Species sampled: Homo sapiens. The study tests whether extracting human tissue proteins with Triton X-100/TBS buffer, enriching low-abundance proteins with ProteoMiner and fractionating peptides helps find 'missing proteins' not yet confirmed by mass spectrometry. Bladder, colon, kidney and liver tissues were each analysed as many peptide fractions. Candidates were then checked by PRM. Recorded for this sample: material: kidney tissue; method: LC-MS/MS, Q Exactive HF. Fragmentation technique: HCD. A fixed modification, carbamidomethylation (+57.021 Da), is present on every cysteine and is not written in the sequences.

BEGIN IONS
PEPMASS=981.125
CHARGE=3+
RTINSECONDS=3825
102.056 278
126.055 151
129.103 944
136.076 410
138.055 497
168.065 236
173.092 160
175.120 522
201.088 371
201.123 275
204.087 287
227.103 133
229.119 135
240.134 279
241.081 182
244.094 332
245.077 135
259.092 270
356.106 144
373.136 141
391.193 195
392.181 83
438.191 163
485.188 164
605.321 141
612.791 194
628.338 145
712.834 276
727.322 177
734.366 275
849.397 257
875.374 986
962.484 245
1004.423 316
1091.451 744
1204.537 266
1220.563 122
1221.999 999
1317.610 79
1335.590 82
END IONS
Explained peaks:
* 175.12 = y1 +R
* 391.19 = y3 +SE
* 875.37 = y7
* 438.19 = y7(2+)
* 1004.42 = y8 +E
* 1091.45 = y9 +S
* 1204.54 = y10 +L
* 1317.61 = y11 +L
* 201.09 = b2 +AE
* 612.79 = b11(2+)
* 712.83 = b13(2+) +EA
* 173.09 = a2
* 373.14 = internal EDQ
* 485.19 = internal EPEE
* 102.06 = Imm-E
Peptide: AEPLSEPKEDQEAAELLSEPEEESER
Posterior probability: 90%
Not ruled out: -
Elemental formula: C122H193N31O53; Calculated monoisotopic mass: 2940.3360 Da; Taxon: Homo sapiens; Neutral mass: 2940.353 Da